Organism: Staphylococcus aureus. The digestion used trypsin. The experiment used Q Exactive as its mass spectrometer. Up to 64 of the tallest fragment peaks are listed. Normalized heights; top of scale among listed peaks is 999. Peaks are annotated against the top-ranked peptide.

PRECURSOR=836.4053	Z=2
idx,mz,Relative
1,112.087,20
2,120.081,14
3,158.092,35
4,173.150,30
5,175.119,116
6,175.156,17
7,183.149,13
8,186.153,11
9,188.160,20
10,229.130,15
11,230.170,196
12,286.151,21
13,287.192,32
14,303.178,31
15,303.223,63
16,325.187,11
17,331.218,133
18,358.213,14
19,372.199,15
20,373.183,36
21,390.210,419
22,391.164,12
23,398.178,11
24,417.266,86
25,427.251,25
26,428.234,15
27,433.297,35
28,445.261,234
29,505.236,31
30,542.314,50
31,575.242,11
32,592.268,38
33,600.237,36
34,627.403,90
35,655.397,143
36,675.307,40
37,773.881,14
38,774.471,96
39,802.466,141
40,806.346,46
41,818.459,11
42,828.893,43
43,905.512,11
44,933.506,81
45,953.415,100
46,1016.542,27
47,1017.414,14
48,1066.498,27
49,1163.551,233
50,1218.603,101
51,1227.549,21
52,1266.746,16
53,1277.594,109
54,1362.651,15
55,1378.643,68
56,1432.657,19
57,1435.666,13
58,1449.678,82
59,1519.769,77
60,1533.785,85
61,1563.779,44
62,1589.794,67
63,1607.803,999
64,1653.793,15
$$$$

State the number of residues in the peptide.
A total of 13 residues.

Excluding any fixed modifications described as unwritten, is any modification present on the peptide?
Yes, this peptide has a TMT 6/10/11-plex tag on the N-terminus and oxidation on M7.

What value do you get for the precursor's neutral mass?
Taking the proton mass 1.00728 off the m/z and then multiplying by 2 gives 1670.796 Da.

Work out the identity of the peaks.
y1+ +R = 175.119, y3+ +GA = 303.178, y4+ +S = 390.210, y5+ +D = 505.236, y6+ +S = 592.268, y9+ +FMM[Oxidation] = 1017.414, y11+ +PI = 1227.549, b1+ +[TMT6plex]-T = 331.218, b2+ +N = 445.261, b3+ +P = 542.314, b4+ +I = 655.397, b5+ +F = 802.466, b6+ +M = 933.506, y1-NH3+ = 158.092, y2-NH3+ = 229.130, y3-NH3+ = 286.151, y4-H2O+ = 372.199, y4-NH3+ = 373.183, y6-NH3+ = 575.242, y7-CH4SO+ = 675.307, y8-CH4SO+ = 806.346, y9-CH4SO+ = 953.415, y10-CH4SO+ = 1066.498, y11-CH4SO+ = 1163.551, y12-CH4SO+ = 1277.594, b2-H2O+ = 427.251, b2-NH3+ = 428.234, b7-CH4SO+ = 1016.542, b9-CH4SO+ = 1218.603, b11-CH4SO+ = 1362.651, a1+ = 303.223, a2+ = 417.266, a4+ = 627.403, a5+ = 774.471, a6+ = 905.512, int NPI = 325.187, int PIF = 358.213, Imm-R-NH3 = 112.087, Imm-F = 120.081, cleaved tag = 230.170

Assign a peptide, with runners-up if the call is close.
1) [TMT6plex]-TNPIFMM[Oxidation]SDSGAR (prob. 95%)

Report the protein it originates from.
DNA-directed RNA polymerase subunit beta' (rpoC, P0C1T4), residues 727 to 739; it is shared, with other genes numbering 1.

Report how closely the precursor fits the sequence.
The theoretical m/z is 836.4052, which gives an error of +0.1 ppm.

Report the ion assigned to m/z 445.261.
It is b2+ at m/z 445.261: the first 2 residues (TN), charge 1+.

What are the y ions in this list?
y1, y3, y4, y5, y6, y9 and y11.